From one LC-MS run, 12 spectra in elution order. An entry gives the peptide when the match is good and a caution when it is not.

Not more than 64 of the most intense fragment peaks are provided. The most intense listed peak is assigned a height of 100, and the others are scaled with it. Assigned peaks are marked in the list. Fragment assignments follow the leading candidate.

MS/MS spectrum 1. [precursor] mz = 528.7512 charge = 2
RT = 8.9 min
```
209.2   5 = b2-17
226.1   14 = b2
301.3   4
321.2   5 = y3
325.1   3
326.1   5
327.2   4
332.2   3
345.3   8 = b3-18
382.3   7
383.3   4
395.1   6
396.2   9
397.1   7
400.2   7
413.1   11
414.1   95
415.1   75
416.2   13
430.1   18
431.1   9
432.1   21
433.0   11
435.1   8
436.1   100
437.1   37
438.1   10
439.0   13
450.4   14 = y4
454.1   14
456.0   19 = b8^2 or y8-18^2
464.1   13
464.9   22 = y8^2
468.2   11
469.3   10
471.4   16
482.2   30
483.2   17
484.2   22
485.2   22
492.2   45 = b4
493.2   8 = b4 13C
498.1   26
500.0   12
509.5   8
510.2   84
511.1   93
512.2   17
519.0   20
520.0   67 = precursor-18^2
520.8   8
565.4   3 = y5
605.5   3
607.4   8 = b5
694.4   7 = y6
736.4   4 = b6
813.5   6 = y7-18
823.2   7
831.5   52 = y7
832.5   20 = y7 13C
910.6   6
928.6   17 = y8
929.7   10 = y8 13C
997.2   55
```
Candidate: KPHEDESSK
How sure: confident
Chemical formula: C43H69N13O18
Precursor error: -0.5 ppm
Order not shown by the fragments: S7-K9

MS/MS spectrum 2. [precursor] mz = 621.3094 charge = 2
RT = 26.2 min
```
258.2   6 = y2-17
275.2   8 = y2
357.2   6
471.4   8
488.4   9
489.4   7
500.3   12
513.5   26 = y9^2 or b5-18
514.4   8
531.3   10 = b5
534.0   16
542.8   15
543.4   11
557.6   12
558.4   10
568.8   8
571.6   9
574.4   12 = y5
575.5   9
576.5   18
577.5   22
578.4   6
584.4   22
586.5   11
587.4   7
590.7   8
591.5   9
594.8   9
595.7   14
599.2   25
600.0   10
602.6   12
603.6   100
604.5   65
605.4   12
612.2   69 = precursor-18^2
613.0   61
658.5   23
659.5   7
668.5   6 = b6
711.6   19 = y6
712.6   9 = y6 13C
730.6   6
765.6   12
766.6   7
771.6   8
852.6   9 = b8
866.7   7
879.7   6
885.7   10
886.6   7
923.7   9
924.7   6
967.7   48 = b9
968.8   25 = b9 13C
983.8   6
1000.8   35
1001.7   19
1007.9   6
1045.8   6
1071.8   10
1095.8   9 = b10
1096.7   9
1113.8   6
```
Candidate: TDTNVHALDQK
How sure: likely

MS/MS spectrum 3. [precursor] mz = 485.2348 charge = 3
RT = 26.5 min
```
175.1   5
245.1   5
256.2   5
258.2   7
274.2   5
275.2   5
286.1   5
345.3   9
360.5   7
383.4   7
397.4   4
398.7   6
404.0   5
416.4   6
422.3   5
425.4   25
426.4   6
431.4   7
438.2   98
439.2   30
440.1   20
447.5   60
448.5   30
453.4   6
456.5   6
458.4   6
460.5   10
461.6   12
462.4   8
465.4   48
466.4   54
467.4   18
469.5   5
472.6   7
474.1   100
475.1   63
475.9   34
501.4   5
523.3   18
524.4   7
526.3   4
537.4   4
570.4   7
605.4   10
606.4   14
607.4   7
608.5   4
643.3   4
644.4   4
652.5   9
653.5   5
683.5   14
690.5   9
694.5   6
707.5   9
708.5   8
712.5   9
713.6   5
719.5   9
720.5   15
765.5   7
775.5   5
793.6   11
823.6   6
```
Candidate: no reliable match

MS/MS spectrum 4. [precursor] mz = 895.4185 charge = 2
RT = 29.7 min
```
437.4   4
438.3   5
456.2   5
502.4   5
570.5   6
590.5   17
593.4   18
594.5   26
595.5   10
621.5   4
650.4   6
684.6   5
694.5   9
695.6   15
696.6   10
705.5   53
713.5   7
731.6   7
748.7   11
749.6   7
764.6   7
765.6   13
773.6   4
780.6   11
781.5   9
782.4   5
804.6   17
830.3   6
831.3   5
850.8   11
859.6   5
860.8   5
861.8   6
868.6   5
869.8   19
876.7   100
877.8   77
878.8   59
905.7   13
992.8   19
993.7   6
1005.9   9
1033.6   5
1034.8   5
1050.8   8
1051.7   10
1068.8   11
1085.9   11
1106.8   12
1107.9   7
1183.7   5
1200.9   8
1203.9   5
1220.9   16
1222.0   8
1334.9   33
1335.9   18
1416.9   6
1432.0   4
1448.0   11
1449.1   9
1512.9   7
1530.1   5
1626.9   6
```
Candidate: not identified

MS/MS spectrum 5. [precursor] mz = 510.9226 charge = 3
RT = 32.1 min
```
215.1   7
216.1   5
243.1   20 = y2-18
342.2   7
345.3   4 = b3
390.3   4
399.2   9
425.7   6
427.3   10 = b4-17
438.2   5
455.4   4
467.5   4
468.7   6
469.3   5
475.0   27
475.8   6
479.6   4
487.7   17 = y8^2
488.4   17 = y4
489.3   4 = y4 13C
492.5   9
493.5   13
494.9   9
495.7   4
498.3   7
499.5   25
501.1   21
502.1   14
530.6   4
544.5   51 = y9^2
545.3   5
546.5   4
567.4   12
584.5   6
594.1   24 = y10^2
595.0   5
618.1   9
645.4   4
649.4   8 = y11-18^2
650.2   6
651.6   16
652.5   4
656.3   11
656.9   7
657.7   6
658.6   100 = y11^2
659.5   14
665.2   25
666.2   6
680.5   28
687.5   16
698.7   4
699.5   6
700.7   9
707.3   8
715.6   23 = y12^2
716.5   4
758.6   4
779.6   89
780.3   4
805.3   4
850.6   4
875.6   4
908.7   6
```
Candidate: TNEVLHADYLNNK
How sure: likely

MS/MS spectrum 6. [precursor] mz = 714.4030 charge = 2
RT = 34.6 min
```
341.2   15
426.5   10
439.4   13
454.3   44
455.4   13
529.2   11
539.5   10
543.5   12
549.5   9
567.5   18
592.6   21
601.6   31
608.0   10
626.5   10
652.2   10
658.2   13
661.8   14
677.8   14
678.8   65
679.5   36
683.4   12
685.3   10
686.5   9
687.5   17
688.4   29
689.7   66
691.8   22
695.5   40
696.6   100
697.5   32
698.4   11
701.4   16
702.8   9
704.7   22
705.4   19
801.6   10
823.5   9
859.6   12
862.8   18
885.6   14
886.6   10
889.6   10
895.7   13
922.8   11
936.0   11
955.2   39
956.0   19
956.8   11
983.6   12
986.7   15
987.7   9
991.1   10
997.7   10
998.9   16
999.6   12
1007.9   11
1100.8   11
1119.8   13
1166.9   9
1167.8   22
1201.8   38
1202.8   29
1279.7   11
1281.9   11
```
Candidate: no peptide assigned

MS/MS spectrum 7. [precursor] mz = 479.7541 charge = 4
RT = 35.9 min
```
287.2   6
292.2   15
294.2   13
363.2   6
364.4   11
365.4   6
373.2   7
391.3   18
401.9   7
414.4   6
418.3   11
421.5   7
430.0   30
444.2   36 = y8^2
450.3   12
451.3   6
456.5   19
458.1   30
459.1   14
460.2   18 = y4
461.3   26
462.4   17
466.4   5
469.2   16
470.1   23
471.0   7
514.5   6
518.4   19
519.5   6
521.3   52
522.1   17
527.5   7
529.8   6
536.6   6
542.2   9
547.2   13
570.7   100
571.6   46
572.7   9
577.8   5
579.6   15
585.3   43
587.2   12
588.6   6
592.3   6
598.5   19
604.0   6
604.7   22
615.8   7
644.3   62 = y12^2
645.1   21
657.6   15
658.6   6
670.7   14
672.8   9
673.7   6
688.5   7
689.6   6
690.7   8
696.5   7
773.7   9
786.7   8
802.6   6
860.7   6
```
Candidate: TGEIDLTELGLSNLGDLR
How sure: unlikely

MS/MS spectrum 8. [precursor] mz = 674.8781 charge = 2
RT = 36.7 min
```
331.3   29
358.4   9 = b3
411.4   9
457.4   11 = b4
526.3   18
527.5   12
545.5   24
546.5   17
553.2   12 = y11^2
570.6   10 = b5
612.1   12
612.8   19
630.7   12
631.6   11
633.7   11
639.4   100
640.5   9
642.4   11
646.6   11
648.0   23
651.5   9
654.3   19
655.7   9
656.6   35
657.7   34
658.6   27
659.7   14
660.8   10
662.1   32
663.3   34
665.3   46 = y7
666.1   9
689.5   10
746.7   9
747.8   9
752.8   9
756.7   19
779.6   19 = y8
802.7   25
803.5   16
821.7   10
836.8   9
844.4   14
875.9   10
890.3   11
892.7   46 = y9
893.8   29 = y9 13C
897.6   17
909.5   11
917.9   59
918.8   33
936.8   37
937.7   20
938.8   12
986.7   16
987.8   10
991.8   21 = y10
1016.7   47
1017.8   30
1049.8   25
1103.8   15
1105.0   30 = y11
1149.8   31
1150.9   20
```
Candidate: MILVINSGSSSIK
How sure: possible

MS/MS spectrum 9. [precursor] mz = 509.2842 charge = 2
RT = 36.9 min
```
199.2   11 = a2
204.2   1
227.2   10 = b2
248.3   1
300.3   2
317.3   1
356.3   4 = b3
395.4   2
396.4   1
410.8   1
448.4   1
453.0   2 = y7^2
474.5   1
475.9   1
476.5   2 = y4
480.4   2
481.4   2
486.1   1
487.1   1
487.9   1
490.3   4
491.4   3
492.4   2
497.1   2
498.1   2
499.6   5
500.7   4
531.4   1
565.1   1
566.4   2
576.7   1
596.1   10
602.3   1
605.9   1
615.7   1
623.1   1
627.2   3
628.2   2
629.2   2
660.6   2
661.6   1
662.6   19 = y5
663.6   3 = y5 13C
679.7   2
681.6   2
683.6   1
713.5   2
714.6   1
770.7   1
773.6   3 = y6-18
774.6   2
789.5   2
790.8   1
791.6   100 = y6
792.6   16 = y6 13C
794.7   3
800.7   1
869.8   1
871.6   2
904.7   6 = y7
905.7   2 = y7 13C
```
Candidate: IIEWDLTK
How sure: probable
Chemical formula: C48H76N10O14
Precursor error: -0.4 ppm
Order not shown by the fragments: D5-K8

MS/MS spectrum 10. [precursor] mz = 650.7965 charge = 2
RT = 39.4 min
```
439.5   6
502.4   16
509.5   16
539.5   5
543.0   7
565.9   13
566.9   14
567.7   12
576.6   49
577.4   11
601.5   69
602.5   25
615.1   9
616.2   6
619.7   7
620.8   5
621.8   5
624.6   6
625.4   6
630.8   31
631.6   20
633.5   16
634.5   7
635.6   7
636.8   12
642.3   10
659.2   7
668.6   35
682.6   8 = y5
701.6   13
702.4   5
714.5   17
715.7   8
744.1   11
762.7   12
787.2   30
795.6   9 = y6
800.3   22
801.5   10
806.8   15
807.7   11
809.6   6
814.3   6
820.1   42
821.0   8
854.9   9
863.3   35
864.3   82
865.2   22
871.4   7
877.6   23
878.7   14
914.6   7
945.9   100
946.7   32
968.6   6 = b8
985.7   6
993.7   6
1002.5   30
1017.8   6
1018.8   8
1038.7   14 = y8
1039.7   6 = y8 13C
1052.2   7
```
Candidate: DFDQLDAYWK
How sure: possible

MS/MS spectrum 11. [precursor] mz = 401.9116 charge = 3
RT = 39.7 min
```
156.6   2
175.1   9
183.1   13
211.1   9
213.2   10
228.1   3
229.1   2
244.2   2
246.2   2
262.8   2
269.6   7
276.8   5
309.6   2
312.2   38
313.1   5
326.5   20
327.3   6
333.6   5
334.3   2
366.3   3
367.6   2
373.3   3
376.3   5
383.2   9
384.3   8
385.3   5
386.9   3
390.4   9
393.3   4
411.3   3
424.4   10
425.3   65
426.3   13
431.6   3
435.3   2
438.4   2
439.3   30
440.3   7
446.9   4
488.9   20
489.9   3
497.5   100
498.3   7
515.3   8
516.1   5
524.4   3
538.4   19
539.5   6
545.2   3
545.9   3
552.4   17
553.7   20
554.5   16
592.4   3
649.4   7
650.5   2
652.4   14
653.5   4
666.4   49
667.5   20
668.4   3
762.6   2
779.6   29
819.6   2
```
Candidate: no confident match

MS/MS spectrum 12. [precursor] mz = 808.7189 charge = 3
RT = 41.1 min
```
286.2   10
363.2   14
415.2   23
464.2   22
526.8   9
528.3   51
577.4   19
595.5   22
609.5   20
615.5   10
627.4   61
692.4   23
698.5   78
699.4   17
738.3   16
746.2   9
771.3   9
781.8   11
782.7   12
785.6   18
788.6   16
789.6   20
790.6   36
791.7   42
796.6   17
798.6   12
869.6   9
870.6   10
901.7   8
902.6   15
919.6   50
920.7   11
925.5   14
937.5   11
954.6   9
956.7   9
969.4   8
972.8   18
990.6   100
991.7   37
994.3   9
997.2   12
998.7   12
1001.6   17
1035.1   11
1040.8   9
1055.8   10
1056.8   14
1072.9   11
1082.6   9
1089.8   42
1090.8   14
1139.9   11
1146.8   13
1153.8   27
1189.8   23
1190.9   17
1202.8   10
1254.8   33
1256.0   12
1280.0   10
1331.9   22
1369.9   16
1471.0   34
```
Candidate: unknown

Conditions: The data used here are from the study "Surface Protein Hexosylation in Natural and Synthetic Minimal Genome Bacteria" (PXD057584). Organisms in this study: Mycoplasmoides genitalium G37 and Mycoplasma mycoides subsp. capri str. GM12. Stationary-phase cells grown in SP4 with maltose, PBS-washed, osmotically lysed, membranes pelleted at 36,000 x g; Rapigest, reduction/alkylation, trypsin/Lys-C digest, C18 cleanup; nanoLC C18 on Orbitrap Velos Pro, top-18 CID DDA. Conditions of this sample: strain: JCVI-Syn3A; material: membrane-enriched cell fraction; genotype: synthetic minimal genome; medium: SP4 medium with 3 mg/mL maltose; time: stationary phase; extract: trypsin/Lys-C digest, C18 cleanup. Cleavage enzyme: trypsin. Mass spectrometer: LTQ Orbitrap Velos Pro. Fragment masses are of low resolution, good to about 0.5 m/z.